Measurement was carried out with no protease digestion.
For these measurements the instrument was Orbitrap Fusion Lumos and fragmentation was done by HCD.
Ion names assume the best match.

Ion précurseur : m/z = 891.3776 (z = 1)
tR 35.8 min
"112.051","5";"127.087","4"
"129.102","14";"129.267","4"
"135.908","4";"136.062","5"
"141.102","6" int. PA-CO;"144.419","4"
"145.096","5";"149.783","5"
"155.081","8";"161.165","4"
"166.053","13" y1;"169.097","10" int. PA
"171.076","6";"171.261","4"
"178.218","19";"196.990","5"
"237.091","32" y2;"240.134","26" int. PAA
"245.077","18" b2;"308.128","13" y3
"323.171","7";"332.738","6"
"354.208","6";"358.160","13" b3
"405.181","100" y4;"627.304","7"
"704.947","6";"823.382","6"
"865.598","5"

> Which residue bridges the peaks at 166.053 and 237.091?
The residue mass of alanine (A) is 71.037, which matches the gap of 71.038.

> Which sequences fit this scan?
DEIEPAAM[Oxidation], probability 0.99

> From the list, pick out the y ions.
y1, y2, y3 and y4.

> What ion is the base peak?
m/z 405.181 is identified as y4, representing the last 4 residues (PAAM), charge 1+.

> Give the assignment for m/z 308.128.
The peak at m/z 308.128 is assigned to y3, which represents the last 3 residues (AAM), charge 1+.

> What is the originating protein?
Nucleolin (NCL, P19338), residues 168 to 175.